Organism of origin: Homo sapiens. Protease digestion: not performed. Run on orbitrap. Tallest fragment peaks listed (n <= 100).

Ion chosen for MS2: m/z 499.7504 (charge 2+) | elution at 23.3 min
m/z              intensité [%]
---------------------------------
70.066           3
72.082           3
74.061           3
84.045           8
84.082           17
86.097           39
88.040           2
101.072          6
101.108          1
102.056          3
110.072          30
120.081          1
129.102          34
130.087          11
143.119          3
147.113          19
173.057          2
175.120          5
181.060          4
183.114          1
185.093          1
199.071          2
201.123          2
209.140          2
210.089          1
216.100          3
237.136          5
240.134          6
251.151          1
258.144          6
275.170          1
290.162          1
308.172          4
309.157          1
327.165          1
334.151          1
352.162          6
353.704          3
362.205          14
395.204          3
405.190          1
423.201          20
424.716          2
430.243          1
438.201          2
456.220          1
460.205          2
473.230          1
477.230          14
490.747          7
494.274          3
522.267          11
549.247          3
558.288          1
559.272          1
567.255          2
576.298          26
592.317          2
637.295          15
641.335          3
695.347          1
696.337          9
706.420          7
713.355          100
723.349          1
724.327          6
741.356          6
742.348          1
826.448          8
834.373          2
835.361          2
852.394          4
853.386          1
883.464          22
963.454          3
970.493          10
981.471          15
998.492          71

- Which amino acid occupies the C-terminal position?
  K = lysine.

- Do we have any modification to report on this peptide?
  No, none.

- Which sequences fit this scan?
  DGIHVDSQK
Match confidence: 0.99

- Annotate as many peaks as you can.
  72.082 is imm. V | 84.045 is imm. Q-17 | 84.082 is imm. K-17 | 86.097 is imm. L/I | 88.040 is a1 | 101.072 is imm. Q | 101.108 is imm. K | 110.072 is imm. H | 129.102 is y1-18 | 130.087 is y1-17 | 147.113 is y1 | 173.057 is b2 | 209.140 is internal HV-28 | 216.100 is internal SQ | 237.136 is internal HV | 251.151 is internal IH | 258.144 is a3 | 275.170 is y2 | 308.172 is internal GIH | 352.162 is internal HVD | 362.205 is y3 | 395.204 is a4 | 405.190 is b4-18 | 423.201 is b4 | 460.205 is y4-17 | 477.230 is y4 | 490.747 is p-18^2+ | 494.274 is a5 | 522.267 is b5 | 558.288 is y5-18 | 559.272 is y5-17 | 576.298 is y5 | 637.295 is b6 | 695.347 is y6-18 | 696.337 is y6-17 | 713.355 is y6 | 724.327 is b7 | 826.448 is y7 | 834.373 is b8-18 | 835.361 is b8-17 | 852.394 is b8 | 883.464 is y8 | 998.492 is p

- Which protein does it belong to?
  RNA polymerase II-associated protein 3 (RPAP3, Q9H6T3), residues 124 to 132.